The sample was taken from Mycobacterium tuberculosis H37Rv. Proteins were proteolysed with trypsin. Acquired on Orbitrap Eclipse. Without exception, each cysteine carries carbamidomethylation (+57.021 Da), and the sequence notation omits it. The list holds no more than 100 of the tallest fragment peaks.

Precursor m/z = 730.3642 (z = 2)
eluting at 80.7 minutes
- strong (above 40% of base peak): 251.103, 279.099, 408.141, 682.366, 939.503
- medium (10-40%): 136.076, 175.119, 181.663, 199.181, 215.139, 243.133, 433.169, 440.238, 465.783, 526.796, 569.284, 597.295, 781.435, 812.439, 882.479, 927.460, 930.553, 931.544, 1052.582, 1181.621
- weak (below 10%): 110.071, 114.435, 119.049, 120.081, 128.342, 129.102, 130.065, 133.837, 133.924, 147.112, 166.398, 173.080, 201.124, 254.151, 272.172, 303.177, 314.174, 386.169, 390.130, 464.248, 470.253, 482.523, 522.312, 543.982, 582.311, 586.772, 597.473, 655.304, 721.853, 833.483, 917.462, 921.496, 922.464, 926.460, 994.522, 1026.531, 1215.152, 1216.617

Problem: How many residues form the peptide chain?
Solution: Residue count: 13.

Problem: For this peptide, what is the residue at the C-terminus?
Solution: R, arginine.

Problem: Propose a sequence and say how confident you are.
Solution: DYELGTVLEHAGR
Probability: 0.99
Alternative assignments: nothing close

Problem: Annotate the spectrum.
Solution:
imm. H	110.071
imm. Y	136.076
y(1)	175.119
internal TV	201.124
internal EL-CO	215.139
internal EL	243.133
a(2)	251.103
b(2)	279.099
y(3)	303.177
b(3)-H2O	390.130
b(3)	408.141
y(4)	440.238
y(9)²⁺	470.253
y(10)²⁺	526.796
y(5)	569.284
y(11)-H2O²⁺	582.311
y(6)	682.366
precursor-NH3²⁺	721.853
y(7)	781.435
y(8)	882.479
y(9)-H2O	921.496
y(9)-NH3	922.464
y(9)	939.503
y(10)	1052.582
y(11)	1181.621

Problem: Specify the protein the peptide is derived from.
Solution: Conserved protein (Rv0822c, I6WZI4), residues 373 to 385.

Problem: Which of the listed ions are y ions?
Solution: y1, y3, y4, y5, y6, y7, y8, y9, y10 and y11.

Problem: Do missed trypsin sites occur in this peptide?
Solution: Zero missed sites.

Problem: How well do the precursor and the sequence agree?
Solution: The m/z calculates to 730.3624, so the error is +2.4 ppm.